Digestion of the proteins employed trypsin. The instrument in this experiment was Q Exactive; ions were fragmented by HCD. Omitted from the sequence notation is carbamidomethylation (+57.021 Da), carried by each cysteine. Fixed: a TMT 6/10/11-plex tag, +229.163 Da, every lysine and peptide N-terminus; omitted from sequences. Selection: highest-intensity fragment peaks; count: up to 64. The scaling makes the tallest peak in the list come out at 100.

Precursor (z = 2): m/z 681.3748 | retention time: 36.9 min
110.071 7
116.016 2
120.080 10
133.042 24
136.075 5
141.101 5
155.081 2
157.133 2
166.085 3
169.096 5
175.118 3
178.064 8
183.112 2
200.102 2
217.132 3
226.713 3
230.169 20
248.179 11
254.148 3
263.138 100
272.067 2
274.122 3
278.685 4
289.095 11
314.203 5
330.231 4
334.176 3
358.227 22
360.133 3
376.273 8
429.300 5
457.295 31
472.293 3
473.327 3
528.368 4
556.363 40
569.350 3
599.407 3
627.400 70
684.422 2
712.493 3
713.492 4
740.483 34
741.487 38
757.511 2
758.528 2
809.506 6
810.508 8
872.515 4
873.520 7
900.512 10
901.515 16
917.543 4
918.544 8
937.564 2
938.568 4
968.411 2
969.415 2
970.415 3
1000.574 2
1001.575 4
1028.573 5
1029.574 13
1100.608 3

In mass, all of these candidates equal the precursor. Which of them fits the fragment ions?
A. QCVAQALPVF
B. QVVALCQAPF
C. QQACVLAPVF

Best fit: B
Matching b and y ions: 3 for A, 10 for B and 3 for C.

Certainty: confident
Explained peaks:
ion	m/z
y2	263.138
b4	627.400
b3	556.363
b5	740.483
b2	457.295
immonium C(cam)	133.042
b1	358.227
cleaved tag	230.169
internal CQ	289.095
immonium F	120.080
b6	900.512
a2	429.300
internal AP-CO	141.101
b7	1028.573
internal AP	169.096
a6	872.515
a1	330.231
a3	528.368
a5	712.493
a4	599.407
y3	334.176
y1	166.085
internal LC	274.122
internal CQA	360.133
a7	1000.574
internal QA	200.102